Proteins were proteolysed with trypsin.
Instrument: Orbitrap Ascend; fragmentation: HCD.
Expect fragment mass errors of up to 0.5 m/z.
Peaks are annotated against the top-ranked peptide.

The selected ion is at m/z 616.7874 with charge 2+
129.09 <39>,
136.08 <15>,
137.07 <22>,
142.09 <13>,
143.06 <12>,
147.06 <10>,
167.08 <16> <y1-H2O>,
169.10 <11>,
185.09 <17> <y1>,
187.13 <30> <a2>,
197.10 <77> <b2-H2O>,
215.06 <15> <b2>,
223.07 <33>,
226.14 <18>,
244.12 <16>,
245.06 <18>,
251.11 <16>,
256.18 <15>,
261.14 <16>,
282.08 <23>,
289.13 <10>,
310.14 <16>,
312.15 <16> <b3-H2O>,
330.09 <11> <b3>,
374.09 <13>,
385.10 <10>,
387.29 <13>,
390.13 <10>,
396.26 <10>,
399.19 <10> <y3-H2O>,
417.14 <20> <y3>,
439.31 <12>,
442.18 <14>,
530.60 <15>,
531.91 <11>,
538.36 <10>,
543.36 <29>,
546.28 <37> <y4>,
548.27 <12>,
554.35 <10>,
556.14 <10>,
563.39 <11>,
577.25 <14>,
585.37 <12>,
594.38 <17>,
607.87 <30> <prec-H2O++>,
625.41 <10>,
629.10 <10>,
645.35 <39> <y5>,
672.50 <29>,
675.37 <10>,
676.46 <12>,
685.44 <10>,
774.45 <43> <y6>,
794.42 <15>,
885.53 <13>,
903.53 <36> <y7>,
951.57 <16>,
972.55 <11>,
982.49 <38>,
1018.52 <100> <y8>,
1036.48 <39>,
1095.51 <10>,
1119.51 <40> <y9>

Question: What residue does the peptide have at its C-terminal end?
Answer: Arginine, symbol R.

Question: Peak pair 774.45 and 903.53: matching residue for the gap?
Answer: That is a gap of 129.08, so it matches glutamate (E) (residue mass 129.04).

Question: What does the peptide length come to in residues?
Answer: It contains 10 residues.

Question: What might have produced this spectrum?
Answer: LTDEEVEMTR[Label:13C(6)15N(4)]
Est. probability: 99%

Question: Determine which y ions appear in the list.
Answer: y1, y3, y4, y5, y6, y7, y8 and y9.

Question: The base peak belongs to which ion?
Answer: Peak m/z 1018.52 -> y8: the last 8 residues (DEEVEMTR), charge 1+.